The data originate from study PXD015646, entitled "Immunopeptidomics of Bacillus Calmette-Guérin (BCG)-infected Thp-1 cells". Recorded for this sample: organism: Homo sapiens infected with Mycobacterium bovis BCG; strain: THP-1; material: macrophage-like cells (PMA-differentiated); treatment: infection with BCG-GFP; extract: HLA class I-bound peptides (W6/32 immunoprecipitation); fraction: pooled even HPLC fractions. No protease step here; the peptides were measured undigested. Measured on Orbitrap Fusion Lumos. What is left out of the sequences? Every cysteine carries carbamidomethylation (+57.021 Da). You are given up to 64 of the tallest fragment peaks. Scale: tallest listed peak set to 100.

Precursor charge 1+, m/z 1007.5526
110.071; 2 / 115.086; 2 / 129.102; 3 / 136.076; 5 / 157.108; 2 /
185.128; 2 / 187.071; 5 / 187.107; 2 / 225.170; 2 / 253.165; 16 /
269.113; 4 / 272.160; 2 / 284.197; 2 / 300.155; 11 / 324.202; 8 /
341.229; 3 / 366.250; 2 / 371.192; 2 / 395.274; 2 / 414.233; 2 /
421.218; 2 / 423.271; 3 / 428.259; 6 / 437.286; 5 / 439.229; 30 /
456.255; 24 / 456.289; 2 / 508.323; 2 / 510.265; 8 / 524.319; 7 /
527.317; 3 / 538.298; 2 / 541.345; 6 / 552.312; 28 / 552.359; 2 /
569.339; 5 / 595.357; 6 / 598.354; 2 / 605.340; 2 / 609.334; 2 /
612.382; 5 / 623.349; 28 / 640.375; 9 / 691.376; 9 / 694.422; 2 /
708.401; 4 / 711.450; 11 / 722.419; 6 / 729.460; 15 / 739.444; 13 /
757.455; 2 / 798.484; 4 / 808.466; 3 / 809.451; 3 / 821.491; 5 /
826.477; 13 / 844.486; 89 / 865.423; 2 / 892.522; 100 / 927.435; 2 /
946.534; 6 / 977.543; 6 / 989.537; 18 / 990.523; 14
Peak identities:
269.113: y2 +SY
708.401: y6
821.491: y7 +I
892.522: y8 +A
187.071: b2 +DA
300.155: b3 +I
456.255: b4 +R
569.339: b5 +L
640.375: b6 +A
739.444: b7 +V
826.477: b8 +S
691.376: y6-17
439.229: b4-17
623.349: b6-17
722.419: b7-17
808.466: b8-18
809.451: b8-17
272.160: a3
428.259: a4
541.345: a5
612.382: a6
711.450: a7
798.484: a8
989.537: parent-18
990.523: parent-17
185.128: int. AI
187.107: int. VS
284.197: int. LAV
341.229: int. AIR
136.076: imm Y
Suggested sequence: DAIRLAVSY
Match probability: 0.99
Other candidates: none found
Modified residues: none | Formula: C45H74N12O14 | Monoisotopic mass: 1006.5447 Da | Mass error: +0.6 ppm | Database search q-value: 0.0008 | Precursor neutral mass: 1006.545 Da